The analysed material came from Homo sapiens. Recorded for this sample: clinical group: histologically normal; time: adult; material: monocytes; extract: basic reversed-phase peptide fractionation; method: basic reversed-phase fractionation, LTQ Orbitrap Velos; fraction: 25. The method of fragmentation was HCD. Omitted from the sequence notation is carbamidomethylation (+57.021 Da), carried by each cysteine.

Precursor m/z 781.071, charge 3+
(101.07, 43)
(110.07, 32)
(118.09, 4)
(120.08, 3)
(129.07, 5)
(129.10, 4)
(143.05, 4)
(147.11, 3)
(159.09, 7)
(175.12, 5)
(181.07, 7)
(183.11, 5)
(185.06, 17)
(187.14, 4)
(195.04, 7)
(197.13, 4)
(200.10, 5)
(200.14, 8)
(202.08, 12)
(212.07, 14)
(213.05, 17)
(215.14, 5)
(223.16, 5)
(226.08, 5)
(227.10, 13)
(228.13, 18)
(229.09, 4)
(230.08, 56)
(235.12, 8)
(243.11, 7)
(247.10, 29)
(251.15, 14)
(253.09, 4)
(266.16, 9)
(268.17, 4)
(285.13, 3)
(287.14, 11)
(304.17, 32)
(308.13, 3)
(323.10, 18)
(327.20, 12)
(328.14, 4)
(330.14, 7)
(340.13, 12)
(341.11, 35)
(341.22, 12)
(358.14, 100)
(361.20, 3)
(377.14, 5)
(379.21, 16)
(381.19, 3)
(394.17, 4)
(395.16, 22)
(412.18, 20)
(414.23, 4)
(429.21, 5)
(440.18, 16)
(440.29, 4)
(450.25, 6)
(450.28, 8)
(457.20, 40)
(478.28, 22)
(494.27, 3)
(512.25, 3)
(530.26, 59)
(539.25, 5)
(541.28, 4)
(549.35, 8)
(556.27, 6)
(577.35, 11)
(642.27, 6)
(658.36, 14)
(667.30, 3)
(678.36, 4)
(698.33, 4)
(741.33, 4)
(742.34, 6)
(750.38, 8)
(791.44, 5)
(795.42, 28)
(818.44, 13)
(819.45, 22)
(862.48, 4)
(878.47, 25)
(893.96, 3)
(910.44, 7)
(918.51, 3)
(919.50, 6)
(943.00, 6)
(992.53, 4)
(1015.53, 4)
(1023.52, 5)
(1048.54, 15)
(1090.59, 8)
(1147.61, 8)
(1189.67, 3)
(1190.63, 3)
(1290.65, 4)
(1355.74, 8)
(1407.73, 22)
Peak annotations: {"y1 +V": 118.09, "y2 +W": 304.17, "y4 +PE": 530.26, "y5 +K": 658.36, "y6 +H": 795.42, "y7 +D": 910.44, "y8 +L": 1023.52, "y12": 1407.73, "y16^2+": 943.00, "y17^2+ +V": 992.53, "b2 +DN": 230.08, "b3 +Q": 358.14, "b4 +V": 457.20, "b5 +V": 556.27, "y4-18": 512.25, "b2-18": 212.07, "b2-17": 213.05, "b3-18": 340.13, "b3-17": 341.11, "b4-17": 440.18, "b5-17": 539.25, "b6-17": 667.30, "a2": 202.08, "a3": 330.14, "a4": 429.21, "QV-28 internal": 200.14, "LH-28 internal": 223.16, "PE internal": 227.10, "QV internal": 228.13, "HP internal": 235.12, "NQ internal": 243.11, "LH internal": 251.15, "DH internal": 253.09, "HK internal": 266.16, "QVV internal": 327.20, "VQL internal": 341.22, "QLH internal": 379.21, "DHK internal": 381.19, "VVQL internal": 440.29, "VQLH internal": 478.28, "LDHK internal": 494.27, "KPEW internal": 541.28, "imm. Q": 101.07, "imm. H": 110.07, "imm. W": 159.09}
Likeliest peptide: DNQVVQLHPSTVLDHKPEWV
Confidence: 0.99
Also possible: none
Mods: none
Calculated mass: 2340.1862 Da
Explained intensity: 65%
Bond coverage: 12 of 19
Stretches of unproven order: D1-N2, Q6-H8, P9-V12, P17-E18